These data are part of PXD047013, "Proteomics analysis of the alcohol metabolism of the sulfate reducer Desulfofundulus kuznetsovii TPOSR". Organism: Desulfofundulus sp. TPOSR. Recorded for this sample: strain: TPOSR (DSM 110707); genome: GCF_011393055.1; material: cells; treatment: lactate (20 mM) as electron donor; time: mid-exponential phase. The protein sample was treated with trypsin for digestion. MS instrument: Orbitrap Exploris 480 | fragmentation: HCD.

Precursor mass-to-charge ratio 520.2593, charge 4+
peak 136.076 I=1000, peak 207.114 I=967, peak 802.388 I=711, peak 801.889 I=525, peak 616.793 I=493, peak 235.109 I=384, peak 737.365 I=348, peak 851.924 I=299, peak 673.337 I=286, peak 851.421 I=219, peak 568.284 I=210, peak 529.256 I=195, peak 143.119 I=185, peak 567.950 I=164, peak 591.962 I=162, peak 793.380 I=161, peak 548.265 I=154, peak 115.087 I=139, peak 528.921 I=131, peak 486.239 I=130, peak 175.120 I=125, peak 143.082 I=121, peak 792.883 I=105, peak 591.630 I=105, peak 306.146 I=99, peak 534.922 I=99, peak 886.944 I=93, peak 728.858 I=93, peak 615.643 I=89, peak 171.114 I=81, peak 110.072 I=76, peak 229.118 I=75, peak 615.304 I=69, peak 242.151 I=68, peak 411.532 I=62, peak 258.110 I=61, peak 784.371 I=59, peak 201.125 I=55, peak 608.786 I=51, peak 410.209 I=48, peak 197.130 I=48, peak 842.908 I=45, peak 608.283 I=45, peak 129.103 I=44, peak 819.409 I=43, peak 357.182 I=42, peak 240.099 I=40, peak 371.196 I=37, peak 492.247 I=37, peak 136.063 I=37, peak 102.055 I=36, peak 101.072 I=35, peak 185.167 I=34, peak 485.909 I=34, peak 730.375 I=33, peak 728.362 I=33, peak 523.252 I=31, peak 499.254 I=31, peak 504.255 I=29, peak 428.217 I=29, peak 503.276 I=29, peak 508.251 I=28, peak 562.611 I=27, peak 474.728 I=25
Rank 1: AYAAVEQIHFEGMHYRR
Posterior probability: 99%
Next best: none in contention
Modified residues: none | Calculated mass: 2076.9952 Da | Mass error: +6.2 ppm | Matched intensity: 93% | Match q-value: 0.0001 | Protein match: Phosphoribosylamine--glycine ligase (purD, A0A1M6IV04) | Measured neutral mass: 2077.008 Da
Fragment annotation:
peak 136.076 I=1000 <immonium Y>, peak 207.114 I=967 <a2+>, peak 802.388 I=711 <y6-NH3+>, peak 801.889 I=525 <y12++>, peak 616.793 I=493 <y9++>, peak 235.109 I=384 <b2+>, peak 737.365 I=348 <y11++>, peak 851.924 I=299 <y13++ 13C>, peak 673.337 I=286 <y10++>, peak 851.421 I=219 <y13++>, peak 568.284 I=210 <y13+++ 13C>, peak 529.256 I=195 <b14+++ 13C>, peak 143.119 I=185 <internal-AV-CO>, peak 567.950 I=164 <y13+++>, peak 591.962 I=162 <y14+++ 13C>, peak 793.380 I=161 <y12-NH3++>, peak 548.265 I=154 <y8++>, peak 115.087 I=139 <internal-AA-CO>, peak 528.921 I=131 <b14+++>, peak 486.239 I=130 <unknown>, peak 175.120 I=125 <y1+>, peak 143.082 I=121 <internal-AA>, peak 792.883 I=105 <y12-H2O++>, peak 591.630 I=105 <y14+++>, peak 306.146 I=99 <b3+>, peak 534.922 I=99 <y12+++>, peak 886.944 I=93 <y14++>, peak 728.858 I=93 <y11-NH3++>, peak 615.643 I=89 <y15+++ 13C>, peak 171.114 I=81 <internal-AV>, peak 110.072 I=76 <immonium H>, peak 229.118 I=75 <internal-VE>, peak 615.304 I=69 <y15+++>, peak 242.151 I=68 <internal-QI>, peak 411.532 I=62 <y9+++>, peak 258.110 I=61 <internal-EQ>, peak 784.371 I=59 <unknown>, peak 201.125 I=55 <internal-VE-CO>, peak 608.786 I=51 <y9-NH3++ 13C>, peak 410.209 I=48 <y6++>, peak 197.130 I=48 <unknown>, peak 842.908 I=45 <y13-NH3++>, peak 608.283 I=45 <y9-NH3++>, peak 129.103 I=44 <unknown>, peak 819.409 I=43 <y6+>, peak 357.182 I=42 <unknown>, peak 240.099 I=40 <internal-EQ-H2O>, peak 371.196 I=37 <internal-EQI>, peak 492.247 I=37 <unknown>, peak 136.063 I=37 <unknown>, peak 102.055 I=36 <immonium E>, peak 101.072 I=35 <immonium Q>, peak 185.167 I=34 <unknown>, peak 485.909 I=34 <unknown>, peak 730.375 I=33 <unknown>, peak 728.362 I=33 <y11-H2O++>, peak 523.252 I=31 <unknown>, peak 499.254 I=31 <unknown>, peak 504.255 I=29 <unknown>, peak 428.217 I=29 <internal-AVEQ>, peak 503.276 I=29 <unknown>, peak 508.251 I=28 <internal-EQIH>, peak 562.611 I=27 <unknown>, peak 474.728 I=25 <y7++>